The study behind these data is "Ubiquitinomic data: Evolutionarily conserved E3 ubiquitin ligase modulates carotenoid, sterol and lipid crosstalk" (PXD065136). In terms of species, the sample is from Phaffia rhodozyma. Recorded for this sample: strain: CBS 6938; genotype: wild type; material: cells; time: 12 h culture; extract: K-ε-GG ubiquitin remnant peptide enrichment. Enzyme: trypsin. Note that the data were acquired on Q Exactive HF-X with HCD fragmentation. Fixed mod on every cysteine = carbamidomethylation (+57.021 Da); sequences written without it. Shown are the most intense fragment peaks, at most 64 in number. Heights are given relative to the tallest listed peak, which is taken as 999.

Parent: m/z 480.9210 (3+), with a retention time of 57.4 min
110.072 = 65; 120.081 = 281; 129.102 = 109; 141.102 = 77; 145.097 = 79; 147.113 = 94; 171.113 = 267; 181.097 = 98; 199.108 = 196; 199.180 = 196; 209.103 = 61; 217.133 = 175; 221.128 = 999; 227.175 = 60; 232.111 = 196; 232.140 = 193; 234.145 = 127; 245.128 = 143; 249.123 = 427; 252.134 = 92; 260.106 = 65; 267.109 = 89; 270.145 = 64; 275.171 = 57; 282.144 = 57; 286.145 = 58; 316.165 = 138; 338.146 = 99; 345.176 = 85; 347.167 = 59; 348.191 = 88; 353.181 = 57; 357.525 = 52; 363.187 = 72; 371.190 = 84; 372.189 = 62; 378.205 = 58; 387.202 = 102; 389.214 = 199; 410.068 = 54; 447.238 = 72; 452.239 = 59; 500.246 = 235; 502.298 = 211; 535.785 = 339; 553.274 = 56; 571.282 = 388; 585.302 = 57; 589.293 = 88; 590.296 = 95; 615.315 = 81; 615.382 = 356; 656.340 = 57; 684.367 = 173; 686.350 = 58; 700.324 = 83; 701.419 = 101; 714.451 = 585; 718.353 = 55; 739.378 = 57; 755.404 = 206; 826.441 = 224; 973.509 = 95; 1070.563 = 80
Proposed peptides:
- TPTAPFAAIAHESK: 99%
Theoretical neutral mass: 1439.7409 Da
Share of listed intensity explained: 46%
Protein: GMP synthase [glutamine-hydrolyzing] (A0A0F7SW37)
Residues: 165-178
Species: Phaffia rhodozyma
Order not fixed by the main ion series: T3-A4
Annotation:
y5 571.282
y10²⁺ 535.785
F immonium 120.081
a2 171.113
y4 500.246
y8 826.441
y7 755.404
b2 199.108
y6 684.367
int(APF) 316.165
y2 234.145
y1-H2O 129.102
int(APFA) 387.202
int(AHE) 338.146
b2-H2O 181.097
y9 973.509
y1 147.113
int(PTA-H2O) 252.134
y3-H2O 345.176
b4 371.190
b6 615.315
y10 1070.563
y3 363.187
y13³⁺ 447.238
H immonium 110.072
int(PTA) 270.145
y5²⁺ 286.145
b7 686.350
y7²⁺ 378.205
b4-H2O 353.181
b3-H2O 282.144
int(PTAPFA) 585.302
b8-H2O 739.378
y5-H2O 553.274